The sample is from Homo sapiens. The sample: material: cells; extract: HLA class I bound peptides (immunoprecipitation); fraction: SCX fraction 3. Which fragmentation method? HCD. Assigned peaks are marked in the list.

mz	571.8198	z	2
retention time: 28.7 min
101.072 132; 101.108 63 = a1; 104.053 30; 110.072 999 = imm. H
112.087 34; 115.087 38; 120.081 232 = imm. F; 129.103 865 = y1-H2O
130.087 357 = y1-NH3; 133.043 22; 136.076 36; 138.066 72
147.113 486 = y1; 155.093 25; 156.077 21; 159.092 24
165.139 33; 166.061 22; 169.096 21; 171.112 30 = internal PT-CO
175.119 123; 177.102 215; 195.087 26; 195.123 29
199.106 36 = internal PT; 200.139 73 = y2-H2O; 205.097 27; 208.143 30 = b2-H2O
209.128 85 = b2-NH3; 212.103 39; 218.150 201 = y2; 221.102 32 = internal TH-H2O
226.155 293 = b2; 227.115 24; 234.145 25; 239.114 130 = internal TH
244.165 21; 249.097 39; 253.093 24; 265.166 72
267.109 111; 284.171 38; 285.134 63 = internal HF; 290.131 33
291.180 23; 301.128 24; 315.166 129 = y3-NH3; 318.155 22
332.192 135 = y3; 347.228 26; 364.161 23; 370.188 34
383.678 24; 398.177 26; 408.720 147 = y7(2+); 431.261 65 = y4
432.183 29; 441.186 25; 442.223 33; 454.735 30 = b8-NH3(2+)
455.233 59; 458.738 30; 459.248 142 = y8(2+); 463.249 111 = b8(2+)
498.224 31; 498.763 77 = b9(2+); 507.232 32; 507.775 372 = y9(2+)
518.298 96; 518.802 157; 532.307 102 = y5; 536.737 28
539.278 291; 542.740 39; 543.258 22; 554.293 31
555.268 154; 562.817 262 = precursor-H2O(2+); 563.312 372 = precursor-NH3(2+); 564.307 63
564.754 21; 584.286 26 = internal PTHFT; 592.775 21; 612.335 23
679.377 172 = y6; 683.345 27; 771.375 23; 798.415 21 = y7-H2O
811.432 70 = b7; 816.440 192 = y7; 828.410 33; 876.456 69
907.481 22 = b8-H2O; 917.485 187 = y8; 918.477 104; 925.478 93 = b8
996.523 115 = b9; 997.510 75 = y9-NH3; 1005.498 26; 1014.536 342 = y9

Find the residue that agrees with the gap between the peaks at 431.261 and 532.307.
Between the peaks lies a gap of 101.046, matching threonine (T), for which the residue mass is 101.048.

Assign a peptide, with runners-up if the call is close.
#1 KPTHFTVNAK, high

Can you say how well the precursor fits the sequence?
theoretical_mz=571.8195; error=+0.6 ppm.

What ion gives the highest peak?
Ion: imm. H. m/z: 110.072. Corresponds to the immonium ion of histidine.

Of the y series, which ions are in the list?
y1, y2, y3, y4, y5, y6, y7, y8 and y9.